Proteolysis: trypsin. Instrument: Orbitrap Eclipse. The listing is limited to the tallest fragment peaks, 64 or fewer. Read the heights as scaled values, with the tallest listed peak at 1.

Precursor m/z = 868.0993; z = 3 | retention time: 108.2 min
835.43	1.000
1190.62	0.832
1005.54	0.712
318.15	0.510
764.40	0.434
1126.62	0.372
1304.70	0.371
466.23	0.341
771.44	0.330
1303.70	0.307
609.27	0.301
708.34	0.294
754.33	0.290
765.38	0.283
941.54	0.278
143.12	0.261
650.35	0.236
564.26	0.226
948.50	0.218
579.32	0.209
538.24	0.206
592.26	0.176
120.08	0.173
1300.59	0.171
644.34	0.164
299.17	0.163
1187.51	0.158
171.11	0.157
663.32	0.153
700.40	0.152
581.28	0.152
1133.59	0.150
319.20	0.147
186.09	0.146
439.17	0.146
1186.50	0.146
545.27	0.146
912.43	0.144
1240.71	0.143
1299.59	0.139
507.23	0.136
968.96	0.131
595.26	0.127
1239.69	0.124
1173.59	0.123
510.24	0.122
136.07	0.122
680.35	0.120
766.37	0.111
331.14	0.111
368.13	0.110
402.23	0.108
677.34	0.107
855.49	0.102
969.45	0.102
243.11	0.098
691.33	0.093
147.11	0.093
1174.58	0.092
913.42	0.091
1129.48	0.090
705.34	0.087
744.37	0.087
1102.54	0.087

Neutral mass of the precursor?
2601.276 Da = 3 × (m/z − 1.00728).

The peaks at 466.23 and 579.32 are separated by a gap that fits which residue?
The interval measures 113.09 and matches leucine or isoleucine (L/I), residue mass 113.08.

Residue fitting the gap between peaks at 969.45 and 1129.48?
The spacing of 160.03 matches cysteine (C) with carbamidomethylation, whose residue mass is 160.03.

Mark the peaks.
147.11 (y1 +K); 319.20 (y3 +TA); 466.23 (y4 +M[+15.9949]); 579.32 (y5 +I); 650.35 (y6 +A); 764.40 (y7 +N); 835.43 (y8 +A); 1005.54 (y10 +GI); 1133.59 (y11 +Q); 1190.62 (y12 +G); 1303.70 (y13 +I); 171.11 (b2 +GI); 318.15 (b3 +M[+15.9949]); 609.27 (b6 +YGA); 708.34 (b7 +V); 912.43 (b9 +GF); 969.45 (b10 +G); 1129.48 (b11 +C[+57.0215]); 1186.50 (b12 +G); 1299.59 (b13 +I); 402.23 (y4-64); 700.40 (y7-64); 771.44 (y8-64); 941.54 (y10-64); 1126.62 (y12-64); 1173.59 (y12-17); 545.27 (b6-64); 644.34 (b7-64); 143.12 (a2); 581.28 (a6); 680.35 (a7); 186.09 (internal GQ); 243.11 (internal GQG); 299.17 (internal IGQ); 331.14 (internal C[+57.0215]GI); 368.13 (internal M[+15.9949]YG); 439.17 (internal M[+15.9949]YGA); 120.08 (imm F); 136.07 (imm Y); 1187.51 (b12 isotope); 1300.59 (b13 isotope); 1304.70 (y13 isotope)

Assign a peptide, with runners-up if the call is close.
1. GIM[+15.9949]YGAVGFGC[+57.0215]GIIGQGIANAIM[+15.9949]TAK - 0.99

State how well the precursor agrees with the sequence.
The error is +0.3 ppm, given a calculated m/z of 868.0991.